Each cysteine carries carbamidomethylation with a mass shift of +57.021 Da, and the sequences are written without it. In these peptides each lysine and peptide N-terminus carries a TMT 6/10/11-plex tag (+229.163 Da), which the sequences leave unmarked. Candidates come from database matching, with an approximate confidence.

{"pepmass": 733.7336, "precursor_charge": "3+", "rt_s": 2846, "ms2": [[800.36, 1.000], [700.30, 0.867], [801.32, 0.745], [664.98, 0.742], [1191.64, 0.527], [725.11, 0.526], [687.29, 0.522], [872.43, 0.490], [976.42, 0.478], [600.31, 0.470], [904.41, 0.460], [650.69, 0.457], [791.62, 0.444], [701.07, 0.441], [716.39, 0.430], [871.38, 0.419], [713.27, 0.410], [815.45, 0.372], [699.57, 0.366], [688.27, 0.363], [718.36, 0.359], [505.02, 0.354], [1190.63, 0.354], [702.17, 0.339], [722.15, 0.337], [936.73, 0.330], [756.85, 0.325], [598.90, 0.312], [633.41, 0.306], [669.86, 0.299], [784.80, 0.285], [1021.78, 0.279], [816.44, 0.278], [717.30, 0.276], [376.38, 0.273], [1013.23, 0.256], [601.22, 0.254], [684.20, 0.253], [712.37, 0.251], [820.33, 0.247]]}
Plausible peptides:
#1 ATGASVVLFDHALSPAQER via the M+1 peak (prob. 0.35)
#2 ATGASVVLFDHALSPAQ(+0.98)ER (prob. 0.05)
#3 other (prob. 0.60)
Deamidation and a 13C precursor both add about 1 Da.
Measured neutral mass: 2198.179 Da (M+1 peak)
Assigned peaks (top candidate): 505.02 y9^2, 600.31 y5, 633.41 y18^3, 687.29 y6, 700.30 b12^2, 716.39 b6, 756.85 b13^2, 791.62 y14^2, 800.36 y7, 815.45 b7, 871.38 y8, 1190.63 b10

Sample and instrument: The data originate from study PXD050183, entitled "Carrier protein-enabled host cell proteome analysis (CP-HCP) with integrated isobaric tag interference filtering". Species: Escherichia coli. The sample: strain: DH5-alpha; material: cell lysate digest; medium: LB broth. The protein sample was treated with trypsin for digestion. Instrument and fragmentation method: Orbitrap Fusion, CID. Low-resolution MS/MS; allow 0.5 m/z on fragment masses.